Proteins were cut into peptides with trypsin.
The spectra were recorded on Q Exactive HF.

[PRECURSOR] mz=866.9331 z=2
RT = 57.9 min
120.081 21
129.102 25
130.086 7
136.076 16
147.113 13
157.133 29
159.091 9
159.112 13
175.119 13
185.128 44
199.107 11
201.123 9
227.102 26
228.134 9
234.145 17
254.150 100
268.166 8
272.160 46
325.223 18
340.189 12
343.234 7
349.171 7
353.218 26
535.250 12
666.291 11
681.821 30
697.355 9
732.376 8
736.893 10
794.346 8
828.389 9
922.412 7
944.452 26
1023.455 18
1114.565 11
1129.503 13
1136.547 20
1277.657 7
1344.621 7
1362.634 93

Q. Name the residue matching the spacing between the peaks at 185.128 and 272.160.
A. The observed gap, 87.032, agrees with the residue mass of serine (S), 87.032.

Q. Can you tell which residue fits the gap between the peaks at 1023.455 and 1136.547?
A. Gap of 113.092 observed, consistent with residue mass 113.084 for leucine or isoleucine (L/I).

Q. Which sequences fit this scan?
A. ALSVPELTQQMWDSK, probability 99%

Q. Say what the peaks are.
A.
- 129.10: y1-H2O
- 130.09: y1-NH3
- 147.11: y1
- 157.13: a2
- 159.09: Imm-W
- 185.13: b2
- 199.11: int. PE-CO
- 201.12: int. LS
- 227.10: int. PE
- 234.15: y2
- 254.15: b3-H2O
- 272.16: b3
- 340.19: int. PEL
- 349.17: y3
- 353.22: b4-H2O
- 535.25: y4
- 666.29: y5
- 681.82: y11^2
- 697.36: int. PELTQQ
- 794.35: y6
- 922.41: y7
- 1023.46: y8
- 1136.55: y9
- 1344.62: y11-H2O
- 1362.63: y11

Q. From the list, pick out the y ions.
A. y1, y2, y3, y4, y5, y6, y7, y8, y9 and y11.